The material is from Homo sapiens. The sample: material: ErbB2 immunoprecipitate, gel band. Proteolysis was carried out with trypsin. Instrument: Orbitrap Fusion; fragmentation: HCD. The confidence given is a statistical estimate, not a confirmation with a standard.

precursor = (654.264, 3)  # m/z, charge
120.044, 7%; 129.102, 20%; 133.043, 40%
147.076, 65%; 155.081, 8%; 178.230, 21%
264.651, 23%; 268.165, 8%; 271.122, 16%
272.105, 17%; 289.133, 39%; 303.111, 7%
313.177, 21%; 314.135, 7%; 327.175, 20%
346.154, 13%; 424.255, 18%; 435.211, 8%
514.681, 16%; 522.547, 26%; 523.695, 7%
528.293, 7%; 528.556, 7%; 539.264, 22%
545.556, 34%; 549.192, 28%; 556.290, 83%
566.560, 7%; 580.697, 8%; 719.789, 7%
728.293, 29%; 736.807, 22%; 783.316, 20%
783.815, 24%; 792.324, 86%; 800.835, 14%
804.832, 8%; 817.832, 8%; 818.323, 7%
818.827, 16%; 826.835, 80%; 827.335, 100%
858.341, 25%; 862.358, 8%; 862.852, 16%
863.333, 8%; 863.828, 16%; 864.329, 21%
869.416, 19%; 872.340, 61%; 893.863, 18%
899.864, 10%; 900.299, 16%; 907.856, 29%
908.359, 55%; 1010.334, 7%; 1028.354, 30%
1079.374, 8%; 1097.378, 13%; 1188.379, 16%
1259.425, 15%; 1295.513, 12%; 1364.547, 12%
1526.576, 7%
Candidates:
- C(cam)KGPLPTDC(cam)C(cam)HEQC(cam)AAG, 0.99
Mods: carbamidomethylation on C1, carbamidomethylation on C9, carbamidomethylation on C10 and carbamidomethylation on C14; Elemental formula: C76H121N25O28S4; Intensity explained: 50%; From protein: Receptor tyrosine-protein kinase erbB-2 (ERBB2, P04626); Organism: Homo sapiens; Neutral mass: 1959.770 Da; Termini: one end was not made by the enzyme; Residues the ladder does not order: C1-K2, P4-L5, T7-D8, C9-E12, A16-G17
Interpreted peaks: 133.043 = a1, 147.076 = y2, 155.081 = internal-GP, 268.165 = internal-GPL, 271.122 = b2-H2O, 272.105 = b2-NH3, 289.133 = b2, 303.111 = internal-C(cam)AA, 314.135 = internal-PTD, 327.175 = b6^2+, 346.154 = b3, 435.211 = b8^2+, 528.293 = a5, 539.264 = b5-NH3, 556.290 = b5, 728.293 = b12^2+, 783.316 = b13-H2O^2+, 783.815 = b13-NH3^2+, 792.324 = b13^2+, 863.333 = b14-H2O^2+, 863.828 = b14-NH3^2+, 864.329 = b14-NH3^2+ isotope, 869.416 = b8, 872.340 = b14^2+, 907.856 = b15^2+, 908.359 = b15^2+ isotope